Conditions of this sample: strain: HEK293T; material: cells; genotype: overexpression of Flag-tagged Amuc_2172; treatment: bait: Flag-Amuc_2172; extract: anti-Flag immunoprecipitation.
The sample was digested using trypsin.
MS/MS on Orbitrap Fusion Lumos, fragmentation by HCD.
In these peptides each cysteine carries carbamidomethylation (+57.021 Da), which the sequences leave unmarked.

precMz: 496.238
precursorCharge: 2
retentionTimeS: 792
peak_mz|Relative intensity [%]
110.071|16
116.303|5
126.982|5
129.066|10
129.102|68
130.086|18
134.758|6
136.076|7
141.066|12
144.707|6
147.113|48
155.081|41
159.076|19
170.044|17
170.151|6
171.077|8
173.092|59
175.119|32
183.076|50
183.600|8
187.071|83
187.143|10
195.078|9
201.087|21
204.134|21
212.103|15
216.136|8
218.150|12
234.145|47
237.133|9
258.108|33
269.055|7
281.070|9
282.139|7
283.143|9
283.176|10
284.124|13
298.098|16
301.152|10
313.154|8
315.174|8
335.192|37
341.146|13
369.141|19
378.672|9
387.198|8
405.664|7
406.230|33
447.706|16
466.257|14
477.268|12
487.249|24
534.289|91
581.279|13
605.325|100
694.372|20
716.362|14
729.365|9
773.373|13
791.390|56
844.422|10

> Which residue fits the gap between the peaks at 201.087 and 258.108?
Spacing 57.021 -> glycine (G), residue mass 57.021.

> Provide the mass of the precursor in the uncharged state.
First m/z − 1.00728, then × 2: 990.461 Da.

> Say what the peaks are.
  147.113 y1 +K
  234.145 y2 +S
  335.192 y3 +T
  406.230 y4 +A
  477.268 y5 +A
  534.289 y6 +G
  605.325 y7 +A
  791.390 y9 +GE
  201.087 b2 +EA
  258.108 b3 +G
  129.102 y1-H2O
  130.086 y1-NH3
  216.136 y2-H2O
  716.362 y8-H2O
  773.373 y9-H2O
  844.422 y10-H2O
  183.076 b2-H2O
  369.141 b4-H2O
  173.092 a2
  129.066 int(AG)
  159.076 int(GE-CO)
  187.071 int(GE)
  301.152 int(GAAT)

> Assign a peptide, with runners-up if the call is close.
EAGEAGAATSK, probability 99%

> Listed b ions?
b2 and b3.